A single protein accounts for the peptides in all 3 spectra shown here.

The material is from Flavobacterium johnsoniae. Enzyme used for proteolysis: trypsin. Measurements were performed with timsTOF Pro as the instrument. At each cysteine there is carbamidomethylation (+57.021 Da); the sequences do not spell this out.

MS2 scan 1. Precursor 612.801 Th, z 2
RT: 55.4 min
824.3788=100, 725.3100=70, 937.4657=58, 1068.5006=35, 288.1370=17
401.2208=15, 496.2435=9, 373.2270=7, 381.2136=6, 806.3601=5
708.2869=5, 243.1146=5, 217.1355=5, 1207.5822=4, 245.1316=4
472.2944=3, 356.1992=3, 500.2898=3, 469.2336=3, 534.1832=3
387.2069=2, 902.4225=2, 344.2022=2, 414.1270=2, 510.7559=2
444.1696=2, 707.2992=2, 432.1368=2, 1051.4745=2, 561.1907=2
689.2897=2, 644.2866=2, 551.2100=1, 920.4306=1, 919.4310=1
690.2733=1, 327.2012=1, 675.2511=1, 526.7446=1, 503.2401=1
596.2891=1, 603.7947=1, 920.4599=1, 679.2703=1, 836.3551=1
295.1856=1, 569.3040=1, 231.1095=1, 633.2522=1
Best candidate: GVMLVNDDSFK
Certainty: very high, 99%
Could also be: none
Peak annotations:
- y7, 824.3788
- y6, 725.3100
- y8, 937.4657
- y9, 1068.5006
- b3, 288.1370
- b4, 401.2208
- y4, 496.2435
- a4, 373.2270
- y3, 381.2136
- y7-H2O, 806.3601
- y6-NH3, 708.2869
- int ML-CO, 217.1355
- int ML, 245.1316
- a5, 472.2944
- b5, 500.2898
- y8^2+, 469.2336
- int VML, 344.2022
- int VNDD, 444.1696
- y6-H2O, 707.2992
- int NDDS, 432.1368
- y9-NH3, 1051.4745
- y8-NH3, 920.4306
- int LVN, 327.2012
- prec-H2O^2+, 603.7947

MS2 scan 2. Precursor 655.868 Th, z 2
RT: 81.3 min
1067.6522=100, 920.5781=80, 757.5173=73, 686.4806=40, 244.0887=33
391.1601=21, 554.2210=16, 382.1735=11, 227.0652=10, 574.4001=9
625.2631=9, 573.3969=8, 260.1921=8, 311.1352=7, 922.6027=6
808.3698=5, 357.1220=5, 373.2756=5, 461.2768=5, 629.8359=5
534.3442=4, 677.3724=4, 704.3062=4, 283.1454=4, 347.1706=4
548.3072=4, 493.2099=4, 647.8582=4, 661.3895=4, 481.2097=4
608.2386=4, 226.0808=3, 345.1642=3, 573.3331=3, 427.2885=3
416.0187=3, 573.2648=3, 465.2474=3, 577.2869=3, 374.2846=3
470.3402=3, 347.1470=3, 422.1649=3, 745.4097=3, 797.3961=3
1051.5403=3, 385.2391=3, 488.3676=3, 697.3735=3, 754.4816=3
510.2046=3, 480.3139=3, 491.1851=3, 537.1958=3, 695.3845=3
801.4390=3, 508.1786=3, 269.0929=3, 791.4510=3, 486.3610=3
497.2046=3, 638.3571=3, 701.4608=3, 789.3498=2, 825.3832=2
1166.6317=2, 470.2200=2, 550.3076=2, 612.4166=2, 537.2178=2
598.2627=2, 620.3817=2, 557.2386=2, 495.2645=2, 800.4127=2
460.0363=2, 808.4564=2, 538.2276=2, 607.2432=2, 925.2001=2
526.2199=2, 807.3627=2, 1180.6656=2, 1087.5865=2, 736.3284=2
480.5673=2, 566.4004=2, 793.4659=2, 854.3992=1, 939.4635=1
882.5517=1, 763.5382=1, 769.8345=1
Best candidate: DQFYALSLILK
Certainty: very high, 99%
Could also be: none
Peak annotations:
- y9, 1067.6522
- y8, 920.5781
- y7, 757.5173
- y6, 686.4806
- b2, 244.0887
- b3, 391.1601
- b4, 554.2210
- int FYA, 382.1735
- b2-NH3, 227.0652
- b5, 625.2631
- y5, 573.3969
- y2, 260.1921
- int FY, 311.1352
- y3, 373.2756
- int FY-CO, 283.1454
- b5-NH3, 608.2386
- b2-H2O, 226.0808
- int LSLI, 427.2885
- b9, 1051.5403
- b4-NH3, 537.1958
- y4, 486.3610
- b7, 825.3832
- b5-H2O, 607.2432
- b7-H2O, 807.3627

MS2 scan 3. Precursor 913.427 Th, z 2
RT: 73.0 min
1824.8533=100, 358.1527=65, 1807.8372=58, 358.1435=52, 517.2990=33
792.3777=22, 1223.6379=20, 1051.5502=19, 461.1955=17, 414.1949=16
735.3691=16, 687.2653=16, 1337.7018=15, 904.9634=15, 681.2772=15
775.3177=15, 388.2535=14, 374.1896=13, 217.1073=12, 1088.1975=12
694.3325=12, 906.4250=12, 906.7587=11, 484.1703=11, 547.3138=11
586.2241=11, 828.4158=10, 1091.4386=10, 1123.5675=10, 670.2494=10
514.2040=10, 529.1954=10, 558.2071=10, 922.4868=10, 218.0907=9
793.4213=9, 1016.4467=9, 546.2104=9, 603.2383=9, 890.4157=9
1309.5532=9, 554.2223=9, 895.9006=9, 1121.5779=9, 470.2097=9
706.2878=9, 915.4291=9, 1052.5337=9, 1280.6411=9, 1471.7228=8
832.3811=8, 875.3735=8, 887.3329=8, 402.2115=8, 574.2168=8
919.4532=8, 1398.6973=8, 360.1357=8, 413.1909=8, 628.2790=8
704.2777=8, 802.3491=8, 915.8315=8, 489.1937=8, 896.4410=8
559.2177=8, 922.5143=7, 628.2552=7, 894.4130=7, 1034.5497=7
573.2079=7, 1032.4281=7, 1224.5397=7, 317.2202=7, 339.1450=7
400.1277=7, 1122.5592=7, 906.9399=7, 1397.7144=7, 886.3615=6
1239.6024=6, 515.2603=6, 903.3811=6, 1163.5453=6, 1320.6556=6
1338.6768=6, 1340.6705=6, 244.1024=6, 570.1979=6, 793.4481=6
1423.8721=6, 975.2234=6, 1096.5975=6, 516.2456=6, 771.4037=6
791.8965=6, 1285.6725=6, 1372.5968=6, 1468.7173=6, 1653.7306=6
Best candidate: GWNMGGTAQ(+0.98)ELYEAGIK
Certainty: very high, 98%
Could also be: none
Peak annotations:
- b3, 358.1527
- y5, 517.2990
- y11, 1223.6379
- y9, 1051.5502
- a4, 461.1955
- b7-NH3, 687.2653
- b8, 775.3177
- y4, 388.2535
- b5-NH3, 529.1954
- y8, 922.4868
- b5, 546.2104
- b6, 603.2383
- b12, 1309.5532
- y12, 1280.6411
- b9-NH3, 887.3329
- int NMGG, 360.1357
- b7, 704.2777
- b4, 489.1937
- y3, 317.2202
- y10, 1122.5592
- b9-H2O, 886.3615
- y13-NH3, 1320.6556
- y7, 793.4481
- y14, 1468.7173

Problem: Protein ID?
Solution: Susd and RagB outer membrane lipoprotein (SAMN05444388_10227, A0A1M5IBB6).

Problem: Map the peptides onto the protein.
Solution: DQFYALSLILK (131-141), GVMLVNDDSFK (253-263), GWNMGGTAQELYEAGIK (364-380).

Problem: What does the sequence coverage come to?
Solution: They account for 39 of the protein's 526 residues (7%).